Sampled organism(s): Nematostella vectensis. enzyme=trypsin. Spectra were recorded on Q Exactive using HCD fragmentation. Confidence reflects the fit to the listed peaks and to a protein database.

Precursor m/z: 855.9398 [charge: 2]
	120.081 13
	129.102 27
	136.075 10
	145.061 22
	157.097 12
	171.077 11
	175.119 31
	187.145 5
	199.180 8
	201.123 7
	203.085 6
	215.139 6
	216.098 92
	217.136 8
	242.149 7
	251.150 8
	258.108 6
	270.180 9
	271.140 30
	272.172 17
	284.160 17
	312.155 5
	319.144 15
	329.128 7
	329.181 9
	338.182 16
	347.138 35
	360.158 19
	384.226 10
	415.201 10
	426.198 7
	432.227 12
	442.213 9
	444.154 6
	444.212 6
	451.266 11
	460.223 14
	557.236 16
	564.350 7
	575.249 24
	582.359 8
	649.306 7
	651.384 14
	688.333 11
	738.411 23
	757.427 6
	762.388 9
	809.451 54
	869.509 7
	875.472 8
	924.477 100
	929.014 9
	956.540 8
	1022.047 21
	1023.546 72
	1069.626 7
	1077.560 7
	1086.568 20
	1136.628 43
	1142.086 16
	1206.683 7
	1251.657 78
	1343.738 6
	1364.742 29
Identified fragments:
175.119,y1
338.182,y2
451.266,y3
564.350,y4
651.384,y5
738.411,y6
809.451,y7
924.477,y8
1023.546,y9
1136.628,y10
1251.657,y11
1364.742,y12
145.061,b2
216.098,b3
347.138,b4
460.223,b5
575.249,b6
688.333,b7
329.128,b4-H2O
442.213,b5-H2O
557.236,b6-H2O
319.144,a4
432.227,a5
201.123,internal SL
203.085,internal AM
360.158,internal MLD
136.075,Y immonium
Peptide candidates:
1. SGAMLDLVDASSLLYR - 0.99
Modified residues: none
Elemental formula: C74H123N19O25S
Calculated mass: 1709.8658 Da
Mass error: -0.5 ppm
Intensity explained: 67%
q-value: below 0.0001
Taxon: Nematostella vectensis
Residues the ladder does not order: S1-G2